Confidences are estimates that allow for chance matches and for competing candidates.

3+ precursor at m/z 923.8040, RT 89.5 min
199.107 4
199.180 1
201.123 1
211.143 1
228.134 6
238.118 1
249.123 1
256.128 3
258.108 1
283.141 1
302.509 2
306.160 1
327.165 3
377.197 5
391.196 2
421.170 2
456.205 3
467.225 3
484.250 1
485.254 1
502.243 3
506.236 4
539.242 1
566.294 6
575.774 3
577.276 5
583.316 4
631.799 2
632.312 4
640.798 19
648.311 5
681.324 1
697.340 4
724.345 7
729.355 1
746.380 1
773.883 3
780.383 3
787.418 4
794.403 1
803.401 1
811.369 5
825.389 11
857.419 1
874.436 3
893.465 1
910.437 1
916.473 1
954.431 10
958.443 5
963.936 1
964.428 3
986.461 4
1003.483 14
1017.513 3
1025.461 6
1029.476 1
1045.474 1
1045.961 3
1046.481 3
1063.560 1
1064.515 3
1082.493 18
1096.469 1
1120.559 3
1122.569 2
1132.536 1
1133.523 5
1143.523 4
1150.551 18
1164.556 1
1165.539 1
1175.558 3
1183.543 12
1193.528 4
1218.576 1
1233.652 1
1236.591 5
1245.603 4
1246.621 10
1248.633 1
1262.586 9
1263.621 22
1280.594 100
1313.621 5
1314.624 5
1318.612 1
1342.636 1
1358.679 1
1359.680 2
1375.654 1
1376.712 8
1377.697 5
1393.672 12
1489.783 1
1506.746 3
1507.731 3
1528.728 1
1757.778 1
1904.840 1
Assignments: {"y12": 1280.594, "b12": 1263.621, "y12^2": 640.798, "b11": 1150.551, "y10": 1082.493, "b10": 1003.483, "y11": 1183.543, "y13": 1393.672, "y7": 825.389, "b12-17": 1246.621, "y8": 954.431, "y12-18": 1262.586, "b13": 1376.712, "y6": 724.345, "y9": 1025.461, "b7-17": 566.294, "y5": 577.276, "b11-17": 1133.523, "y3": 377.197, "int(PT)": 199.107, "b12-18": 1245.603, "b7": 583.316, "y4": 506.236, "y13^2": 697.340, "b10-17": 986.461, "int(PTGA)": 327.165, "b6-17": 467.225, "int(PTGAE)": 456.205, "y14": 1506.746, "int(PTG)": 256.128, "b9": 874.436, "int(YQE)": 421.170, "int(VYQ)": 391.196, "y12-18^2": 631.799, "b13-17": 1359.680, "y13-18": 1375.654, "y2": 306.160, "int(PTG-18)": 238.118, "b11-18": 1132.536, "b9-17": 857.419, "b14": 1489.783, "int(QE)": 258.108, "b8": 746.380, "int(LP)": 211.143, "y11-18": 1165.539, "int(TF)": 249.123, "b8-17": 729.355, "b6": 484.250}
Leading candidate: AAGNGLVYQEFLILPTGAETFAEAMR
Probability: 99%
Mods: none | Elemental formula: C125H193N31O38S | Theoretical neutral mass: 2768.3844 Da | Mass error: +2.1 ppm | Intensity explained: 74% | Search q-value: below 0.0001 | From protein: Enolase (A0A7M7H5E7) | Residues: 161-186 | Observed mass: 2768.390 Da

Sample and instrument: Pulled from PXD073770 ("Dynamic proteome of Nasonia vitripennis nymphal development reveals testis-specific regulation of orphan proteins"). The sample analysed here came from Nasonia vitripennis. The peptides come from proteins digested with trypsin. Acquisition was done on Q Exactive HF.